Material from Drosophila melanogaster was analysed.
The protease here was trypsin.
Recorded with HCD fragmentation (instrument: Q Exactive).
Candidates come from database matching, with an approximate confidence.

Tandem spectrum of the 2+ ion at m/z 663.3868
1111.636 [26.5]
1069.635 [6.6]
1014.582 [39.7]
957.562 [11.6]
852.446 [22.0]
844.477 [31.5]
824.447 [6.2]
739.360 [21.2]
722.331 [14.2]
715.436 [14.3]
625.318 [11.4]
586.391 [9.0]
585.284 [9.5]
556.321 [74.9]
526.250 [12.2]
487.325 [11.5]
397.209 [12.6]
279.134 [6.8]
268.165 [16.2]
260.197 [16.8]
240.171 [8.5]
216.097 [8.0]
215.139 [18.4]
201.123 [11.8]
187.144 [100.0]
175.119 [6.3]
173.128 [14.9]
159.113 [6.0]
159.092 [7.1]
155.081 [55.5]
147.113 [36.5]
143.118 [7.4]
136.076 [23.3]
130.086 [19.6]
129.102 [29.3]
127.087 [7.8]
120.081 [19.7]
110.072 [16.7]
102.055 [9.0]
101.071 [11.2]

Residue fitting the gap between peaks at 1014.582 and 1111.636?
They sit 97.054 apart, and that matches proline (P) (residue mass 97.053).

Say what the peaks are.
187.144 -> a2, 556.321 -> y10²⁺, 155.081 -> int. PG, 1014.582 -> y9, 147.113 -> y1, 844.477 -> y7, 129.102 -> y1-H2O, 1111.636 -> y10, 130.086 -> y1-NH3, 215.139 -> b2, 260.197 -> y2, 268.165 -> int. IPG, 715.436 -> y6, 397.209 -> int. PGIE, 526.250 -> int. PGIEE, 957.562 -> y8, 487.325 -> y4, 625.318 -> int. PGIEEV, 102.055 -> imm E, 586.391 -> y5, 127.087 -> int. PG-CO

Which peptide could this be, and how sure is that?
TIPGIEEVNIIK - secure

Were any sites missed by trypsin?
None present.